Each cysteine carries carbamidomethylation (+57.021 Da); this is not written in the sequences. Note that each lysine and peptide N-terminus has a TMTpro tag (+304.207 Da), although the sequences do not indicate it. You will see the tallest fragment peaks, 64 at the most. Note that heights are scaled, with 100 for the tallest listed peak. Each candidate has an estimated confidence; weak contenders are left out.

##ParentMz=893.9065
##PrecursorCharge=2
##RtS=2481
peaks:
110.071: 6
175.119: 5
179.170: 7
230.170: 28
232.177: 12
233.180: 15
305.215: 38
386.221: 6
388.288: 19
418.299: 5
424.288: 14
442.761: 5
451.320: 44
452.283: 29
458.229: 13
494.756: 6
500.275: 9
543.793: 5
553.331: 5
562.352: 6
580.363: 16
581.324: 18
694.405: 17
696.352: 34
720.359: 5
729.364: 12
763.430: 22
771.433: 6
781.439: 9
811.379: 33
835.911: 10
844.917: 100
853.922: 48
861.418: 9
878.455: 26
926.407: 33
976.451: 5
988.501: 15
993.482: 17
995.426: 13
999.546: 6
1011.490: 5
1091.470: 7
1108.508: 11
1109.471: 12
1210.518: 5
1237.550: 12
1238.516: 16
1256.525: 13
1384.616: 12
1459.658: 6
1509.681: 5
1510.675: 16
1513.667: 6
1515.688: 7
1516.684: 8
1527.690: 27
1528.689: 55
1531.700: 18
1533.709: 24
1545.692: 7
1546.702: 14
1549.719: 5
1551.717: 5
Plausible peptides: {"FEDDDS(ph)NEK": 0.99}
Chemical formula: C60[13C]14H114N13[15N]4O31P
Calculated monoisotopic mass: 1785.7955 Da
Error: +1.6 ppm
Share of listed intensity explained: 50%
Backbone bonds with an ion: 8 of 8
Protein match: 17S U2 SnRNP complex component HTATSF1 (HTATSF1, O43719)
Position in protein: 697-705
Organism: Homo sapiens
Observed mass: 1785.798 Da
Termini: one end was not made by the enzyme
Labelled peaks:
- 451.320: y1 +K
- 580.363: y2 +E
- 694.405: y3 +N
- 452.283: b1 +F
- 581.324: b2 +E
- 696.352: b3 +D
- 811.379: b4 +D
- 926.407: b5 +D
- 562.352: y2-18
- 763.430: y4-98
- 878.455: y5-98
- 993.482: y6-98
- 1108.508: y7-98
- 1237.550: y8-98
- 995.426: b6-98
- 1109.471: b7-98
- 1238.516: b8-98
- 424.288: a1
- 553.331: a2
- 844.917: parent-98^2+
- 305.215: cleaved tag

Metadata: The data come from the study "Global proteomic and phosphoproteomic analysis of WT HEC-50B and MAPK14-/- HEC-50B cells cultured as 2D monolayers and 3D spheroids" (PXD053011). Taxon: Homo sapiens. Conditions of this sample: strain: HEC-50B; material: cells; time: 12 days culture; extract: phosphopeptides (Fe-NTA enrichment); mixed conditions: wild type and MAPK14 knockout, 2D monolayer and 3D spheroid; fraction: 4. Peptides were produced with trypsin as the protease. Note that the data were acquired on Orbitrap Exploris 480 with HCD fragmentation.